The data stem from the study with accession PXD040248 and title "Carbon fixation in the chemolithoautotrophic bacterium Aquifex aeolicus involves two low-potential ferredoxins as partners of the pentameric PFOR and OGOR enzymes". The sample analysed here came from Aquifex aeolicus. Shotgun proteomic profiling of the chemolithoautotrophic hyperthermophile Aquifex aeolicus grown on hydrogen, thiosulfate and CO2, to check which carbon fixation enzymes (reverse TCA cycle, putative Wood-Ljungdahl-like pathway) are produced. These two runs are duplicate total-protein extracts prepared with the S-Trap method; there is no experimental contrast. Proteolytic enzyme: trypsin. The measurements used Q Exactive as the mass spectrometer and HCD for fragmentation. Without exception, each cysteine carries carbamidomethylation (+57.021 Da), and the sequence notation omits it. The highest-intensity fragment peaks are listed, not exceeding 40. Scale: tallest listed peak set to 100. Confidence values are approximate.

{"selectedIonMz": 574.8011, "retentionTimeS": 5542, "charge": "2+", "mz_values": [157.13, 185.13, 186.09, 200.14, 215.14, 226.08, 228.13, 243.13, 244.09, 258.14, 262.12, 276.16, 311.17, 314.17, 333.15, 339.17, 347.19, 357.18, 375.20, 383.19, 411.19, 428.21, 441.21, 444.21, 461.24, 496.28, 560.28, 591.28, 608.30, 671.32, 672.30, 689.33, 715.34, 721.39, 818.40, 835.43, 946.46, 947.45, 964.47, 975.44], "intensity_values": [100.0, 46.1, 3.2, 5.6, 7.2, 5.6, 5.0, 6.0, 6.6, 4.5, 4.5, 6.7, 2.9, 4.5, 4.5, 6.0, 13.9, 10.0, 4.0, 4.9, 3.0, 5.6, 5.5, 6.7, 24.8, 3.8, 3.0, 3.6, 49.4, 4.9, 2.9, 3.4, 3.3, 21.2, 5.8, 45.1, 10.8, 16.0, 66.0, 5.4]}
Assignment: ALENLFNAEK, probability 0.99
PTMs: none | Chemical formula: C51H81N13O17 | Theoretical neutral mass: 1147.5873 Da | Precursor mass error: +0.3 ppm | Cleavages seen: 7 of 9 | Protein: Uncharacterized protein (aq_809, O66992)
Assigned peaks:
mz,ion
276.16,y2
347.19,y3
461.24,y4
608.30,y5
721.39,y6
835.43,y7
964.47,y8
185.13,b2
314.17,b3
428.21,b4
258.14,y2-H2O
444.21,y4-NH3
591.28,y5-NH3
818.40,y7-NH3
946.46,y8-H2O
947.45,y8-NH3
411.19,b4-NH3
157.13,a2
186.09,int. NA
200.14,int. NL-CO
215.14,int. LE-CO
226.08,int. EN-H2O
228.13,int. NL
243.13,int. LE
244.09,int. EN
262.12,int. FN
333.15,int. FNA
339.17,int. LEN-H2O
357.18,int. LEN
375.20,int. NLF